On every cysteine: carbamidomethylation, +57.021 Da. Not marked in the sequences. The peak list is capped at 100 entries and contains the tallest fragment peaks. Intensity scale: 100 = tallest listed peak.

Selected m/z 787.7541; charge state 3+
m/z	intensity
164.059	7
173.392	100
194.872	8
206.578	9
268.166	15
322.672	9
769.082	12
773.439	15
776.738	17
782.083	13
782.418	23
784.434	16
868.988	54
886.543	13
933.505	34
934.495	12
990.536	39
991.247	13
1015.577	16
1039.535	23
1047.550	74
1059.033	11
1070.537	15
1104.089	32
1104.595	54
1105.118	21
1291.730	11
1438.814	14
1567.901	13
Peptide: GPLNNEGIQFYIELLDRLEK
Probability: 99%
Modified residues: none; Chemical formula: C107H169N27O33; Monoisotopic mass: 2360.2376 Da; Precursor mass error: +1.2 ppm; Share of listed intensity explained: 61%; Cleavages seen: 10 of 19; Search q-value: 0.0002; Protein: Beta-glucosidase (bglB, A0A0D8FUW7); Protein positions: 94-113; Precursor neutral mass: 2360.240 Da; Order not shown by the fragments: G1-P2, G7-Q9, Y11-I12, L15-K20
Marked peaks: 773.44 = y6 | 886.54 = y7 | 1015.58 = y8 | 1291.73 = y10 | 1438.81 = y11 | 868.99 = y14^2+ | 933.51 = y15^2+ | 990.54 = y16^2+ | 1047.55 = y17^2+ | 1104.09 = y18^2+ | 268.17 = b3 | 1070.54 = b10 | 782.08 = p-17^3+ | 782.42 = p-17^3+ isotope | 1104.60 = y18^2+ isotope

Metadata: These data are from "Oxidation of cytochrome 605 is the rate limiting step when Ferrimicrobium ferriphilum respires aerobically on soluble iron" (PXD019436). The biological material was derived from Ferrimicrobium acidiphilum DSM 19497. Experimental condition: run type: fraction series; strain: DSM 19497; material: cells; fraction: basic reverse phase fraction 03. Enzymatic digestion was performed using trypsin. Instrument: Orbitrap Fusion (fragmentation by HCD).